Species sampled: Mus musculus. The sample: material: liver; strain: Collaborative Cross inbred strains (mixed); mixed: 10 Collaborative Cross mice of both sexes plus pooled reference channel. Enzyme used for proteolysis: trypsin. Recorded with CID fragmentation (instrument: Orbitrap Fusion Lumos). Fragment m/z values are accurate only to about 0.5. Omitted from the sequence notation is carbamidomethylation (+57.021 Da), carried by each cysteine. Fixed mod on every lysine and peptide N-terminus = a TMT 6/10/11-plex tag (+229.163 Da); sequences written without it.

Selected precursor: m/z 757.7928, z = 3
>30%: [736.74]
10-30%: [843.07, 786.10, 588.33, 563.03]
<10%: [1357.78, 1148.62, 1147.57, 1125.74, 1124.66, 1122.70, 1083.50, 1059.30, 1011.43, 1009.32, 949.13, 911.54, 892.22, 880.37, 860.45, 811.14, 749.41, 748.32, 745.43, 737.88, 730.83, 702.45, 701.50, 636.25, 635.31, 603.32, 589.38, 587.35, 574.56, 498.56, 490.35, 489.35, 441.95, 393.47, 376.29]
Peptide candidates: {"KPPTLEPSM[Oxidation]DIVLK": 0.99}
Chemical formula: C95[13C]12H182N19[15N]3O28S
Monoisotopic mass: 2270.3528 Da
Mass error: +1.6 ppm
Matched intensity: 69%
Source protein: Ribosome-binding protein 1 (Rrbp1, Q99PL5)
Position in protein: 1299-1312
Taxon: Mus musculus
Fragment ions: y1 (376.29), b4++ (441.95), y2 (489.35), y2 isotope (490.35), b6++ (563.03), b1 (587.35), y3 (588.33), y3 isotope (589.38), y4 (701.50), y4 isotope (702.45), y11-H2O++ (736.74), b10++ (786.10), y13++ (843.07), b6 (1124.66), y8 (1147.57)